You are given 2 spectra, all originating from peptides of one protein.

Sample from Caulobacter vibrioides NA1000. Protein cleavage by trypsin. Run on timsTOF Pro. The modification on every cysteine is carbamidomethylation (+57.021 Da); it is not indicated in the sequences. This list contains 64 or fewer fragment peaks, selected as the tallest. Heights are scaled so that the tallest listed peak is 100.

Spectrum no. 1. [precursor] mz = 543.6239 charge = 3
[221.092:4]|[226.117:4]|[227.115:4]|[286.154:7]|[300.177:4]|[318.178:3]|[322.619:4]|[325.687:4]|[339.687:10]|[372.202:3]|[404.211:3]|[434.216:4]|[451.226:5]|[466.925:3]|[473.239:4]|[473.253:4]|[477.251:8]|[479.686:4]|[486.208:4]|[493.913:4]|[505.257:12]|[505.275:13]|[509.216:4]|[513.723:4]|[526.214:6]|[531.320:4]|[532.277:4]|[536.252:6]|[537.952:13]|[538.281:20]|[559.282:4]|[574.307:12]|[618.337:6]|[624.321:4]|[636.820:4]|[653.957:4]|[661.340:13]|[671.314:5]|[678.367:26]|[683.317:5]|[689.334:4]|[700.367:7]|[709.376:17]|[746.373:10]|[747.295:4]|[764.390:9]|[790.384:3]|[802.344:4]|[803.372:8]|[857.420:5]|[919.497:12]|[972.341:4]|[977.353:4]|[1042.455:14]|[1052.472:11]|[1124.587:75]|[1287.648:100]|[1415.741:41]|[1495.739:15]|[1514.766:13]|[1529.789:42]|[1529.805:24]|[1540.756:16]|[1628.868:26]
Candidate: VNKYGFIESPYRR
Estimated confidence: 0.99
Alternative assignments: none in contention
Annotation: 678.367 = y5, 339.687 = y5++, 404.211 = y6++, 1124.587 = y9, 1287.648 = y10, 1415.741 = y11, 1529.789 = y12, 505.275 = b4, 709.376 = b6, 477.251 = y3-NH3, 574.307 = y4-NH3, 661.340 = y5-NH3, 790.384 = y6-NH3, 559.282 = b10-H2O++, 537.952 = p-NH3+++, 221.092 = int. YG, 538.281 = p-NH3+++ M+1

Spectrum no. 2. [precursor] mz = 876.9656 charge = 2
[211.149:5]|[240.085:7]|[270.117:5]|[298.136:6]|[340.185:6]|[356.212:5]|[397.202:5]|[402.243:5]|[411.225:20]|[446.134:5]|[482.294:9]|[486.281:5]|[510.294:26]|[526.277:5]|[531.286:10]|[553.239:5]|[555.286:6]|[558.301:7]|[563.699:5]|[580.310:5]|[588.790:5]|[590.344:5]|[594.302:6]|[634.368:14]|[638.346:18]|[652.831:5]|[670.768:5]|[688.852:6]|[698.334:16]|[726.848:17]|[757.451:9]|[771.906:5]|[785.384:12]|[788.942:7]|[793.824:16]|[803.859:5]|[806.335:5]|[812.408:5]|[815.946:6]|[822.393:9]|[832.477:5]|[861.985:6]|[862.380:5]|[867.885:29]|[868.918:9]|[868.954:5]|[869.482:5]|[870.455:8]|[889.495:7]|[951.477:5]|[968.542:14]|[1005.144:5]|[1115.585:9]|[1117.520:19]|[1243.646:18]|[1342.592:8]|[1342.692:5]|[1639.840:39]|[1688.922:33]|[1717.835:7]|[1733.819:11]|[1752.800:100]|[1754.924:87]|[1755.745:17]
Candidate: IPEAVQM(ox)PNLIEVQR
Estimated confidence: 0.99
Alternative assignments: none in contention
Annotation: 402.243 = y3, 531.286 = y4, 757.451 = y6, 968.542 = y8, 1115.585 = y9, 558.301 = y9++, 1243.646 = y10, 1342.692 = y11, 771.906 = y13++, 1639.840 = y14, 340.185 = b3, 411.225 = b4, 510.294 = b5, 638.346 = b6, 785.384 = b7, 482.294 = a5

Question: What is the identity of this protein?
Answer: DNA-directed RNA polymerase subunit beta (rpoB, B8GZW7).

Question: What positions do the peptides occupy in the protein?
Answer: IPEAVQMPNLIEVQR (18-32), VNKYGFIESPYRR (589-601).

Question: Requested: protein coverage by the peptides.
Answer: 28 of 1356 residues; coverage 2%.